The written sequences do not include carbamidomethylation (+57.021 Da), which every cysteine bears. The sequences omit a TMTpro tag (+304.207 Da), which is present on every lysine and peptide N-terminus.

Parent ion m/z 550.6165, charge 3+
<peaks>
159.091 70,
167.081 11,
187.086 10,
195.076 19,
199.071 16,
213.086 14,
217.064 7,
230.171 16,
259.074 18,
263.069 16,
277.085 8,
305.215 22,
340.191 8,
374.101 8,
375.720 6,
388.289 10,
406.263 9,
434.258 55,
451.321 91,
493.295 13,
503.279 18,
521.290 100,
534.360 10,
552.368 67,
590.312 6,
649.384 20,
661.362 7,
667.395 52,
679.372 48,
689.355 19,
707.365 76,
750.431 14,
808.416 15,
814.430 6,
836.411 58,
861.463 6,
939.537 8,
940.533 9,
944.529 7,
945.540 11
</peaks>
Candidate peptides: {"ESWEM(+15.99)DTK": "firm, 99%"}
Molecular formula: C59[13C]14H114N12[15N]4O24S
Error: +0.8 ppm
Explained intensity: 81%
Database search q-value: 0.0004
Source protein: Peptidyl-prolyl cis-trans isomerase FKBP5 (FKBP5, Q13451)
Location: 255-262
Organism: Homo sapiens
Labelled peaks: 159.091 -> imm. W; 259.074 -> internal-EM(+15.99)-H2O; 263.069 -> internal-M(+15.99)D; 277.085 -> internal-EM(+15.99); 305.215 -> cleaved tag; 406.263 -> a1; 434.258 -> b1; 451.321 -> y1; 493.295 -> a2; 503.279 -> b2-H2O; 521.290 -> b2; 534.360 -> y2-H2O; 552.368 -> y2; 649.384 -> y3-H2O; 667.395 -> y3; 679.372 -> a3; 689.355 -> b3-H2O; 707.365 -> b3; 750.431 -> y4-CH4SO; 808.416 -> a4; 814.430 -> y4; 836.411 -> b4

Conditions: Sample species: Homo sapiens. Sample conditions: material: cells. Digested with trypsin. The technique used to fragment the peptides was HCD.